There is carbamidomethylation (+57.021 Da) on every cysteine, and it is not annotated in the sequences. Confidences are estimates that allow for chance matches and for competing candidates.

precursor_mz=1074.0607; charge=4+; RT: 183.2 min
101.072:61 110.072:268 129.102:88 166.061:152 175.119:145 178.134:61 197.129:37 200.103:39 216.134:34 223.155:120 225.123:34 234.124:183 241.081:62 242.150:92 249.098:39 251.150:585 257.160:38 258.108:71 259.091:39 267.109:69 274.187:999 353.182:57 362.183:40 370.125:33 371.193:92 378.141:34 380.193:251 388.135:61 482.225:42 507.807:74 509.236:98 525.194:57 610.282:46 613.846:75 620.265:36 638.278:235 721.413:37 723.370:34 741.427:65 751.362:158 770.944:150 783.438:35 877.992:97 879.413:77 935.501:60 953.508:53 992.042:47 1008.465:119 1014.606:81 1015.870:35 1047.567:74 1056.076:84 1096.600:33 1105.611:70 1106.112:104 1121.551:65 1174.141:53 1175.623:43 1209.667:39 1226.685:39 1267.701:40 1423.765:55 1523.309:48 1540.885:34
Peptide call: LHEEEIQELQAQIQEQHVQIDVDVSKPDLTAALRDVR
Probability correct: 99%
Other candidates: none
PTMs: none | Molecular formula: C184H302N54O64 | Calculated monoisotopic mass: 4292.2037 Da | Explained intensity: 84% | Protein: Vimentin (VIM, P08670) | Neutral mass: 4292.214 Da | Order taken from the database: L1-H2, Q10-Q16, V22-D23, S25-K26, P27-D28, L29-D35
Assigned peaks: 175.119 y1 | 274.187 y2 | 1014.606 y9 | 507.807 y9++ | 1226.685 y11 | 613.846 y11++ | 721.413 y13++ | 1540.885 y14 | 770.944 y14++ | 877.992 y16++ | 935.501 y17++ | 992.042 y18++ | 1056.076 y19++ | 1105.611 y20++ | 1174.141 y21++ | 251.150 b2 | 380.193 b3 | 509.236 b4 | 638.278 b5 | 751.362 b6 | 879.413 b7 | 1008.465 b8 | 1121.551 b9 | 257.160 y2-NH3 | 1209.667 y11-NH3 | 1047.567 y19-NH3++ | 1096.600 y20-H2O++ | 362.183 b3-H2O | 620.265 b5-H2O | 223.155 a2 | 610.282 a5 | 723.370 a6 | 200.103 int. QA | 216.134 int. SK | 241.081 int. EE-H2O | 242.150 int. IQ | 249.098 int. HE-H2O | 258.108 int. QE | 259.091 int. EE | 267.109 int. HE | 353.182 int. EIQ-H2O | 370.125 int. EEE-H2O | 371.193 int. EIQ | 388.135 int. EEE | 525.194 int. HEEE | 101.072 imm(Q) | 110.072 imm(H) | 1106.112 y20++ M+1

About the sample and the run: Sample origin: Homo sapiens. Sample details: material: peripheral blood mononuclear cells; treatment: untreated control; extract: nuclear proteins; method: Q Exactive LC-MS/MS. Digestion: trypsin. Peptides were fragmented with HCD.